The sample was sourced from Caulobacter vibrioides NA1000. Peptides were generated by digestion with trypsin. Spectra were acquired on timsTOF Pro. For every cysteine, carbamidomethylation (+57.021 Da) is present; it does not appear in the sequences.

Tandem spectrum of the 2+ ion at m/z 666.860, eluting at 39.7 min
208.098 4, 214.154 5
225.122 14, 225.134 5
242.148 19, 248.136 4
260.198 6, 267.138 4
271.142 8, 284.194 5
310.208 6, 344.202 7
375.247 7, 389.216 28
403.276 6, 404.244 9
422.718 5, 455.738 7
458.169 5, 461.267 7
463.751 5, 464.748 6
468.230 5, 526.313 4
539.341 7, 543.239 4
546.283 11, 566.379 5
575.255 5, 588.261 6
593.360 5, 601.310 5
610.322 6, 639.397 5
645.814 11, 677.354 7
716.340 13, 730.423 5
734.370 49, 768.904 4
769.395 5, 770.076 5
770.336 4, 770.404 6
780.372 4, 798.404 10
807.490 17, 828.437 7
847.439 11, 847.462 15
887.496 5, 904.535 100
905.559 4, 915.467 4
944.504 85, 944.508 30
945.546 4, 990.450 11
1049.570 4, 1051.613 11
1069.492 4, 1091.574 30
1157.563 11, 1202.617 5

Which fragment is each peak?
214.15 a2, 225.12 b2-NH3, 242.15 b2, 260.20 y2, 389.22 b3, 461.27 y4, 463.75 y9-H2O++, 546.28 y10++, 601.31 y11-H2O++, 610.32 y11++, 677.35 y6, 734.37 y7, 847.46 y8, 944.50 y9, 1091.57 y10, 1202.62 y11-NH3

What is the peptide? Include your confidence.
IQFPIGSESNLK
Est. probability: 99%

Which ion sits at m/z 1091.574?
m/z: 1091.574 | Ion: y10 | Description: the last 10 residues (FPIGSESNLK), charge 1+

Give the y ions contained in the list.
y2, y4, y6, y7, y8, y9, y10 and y11.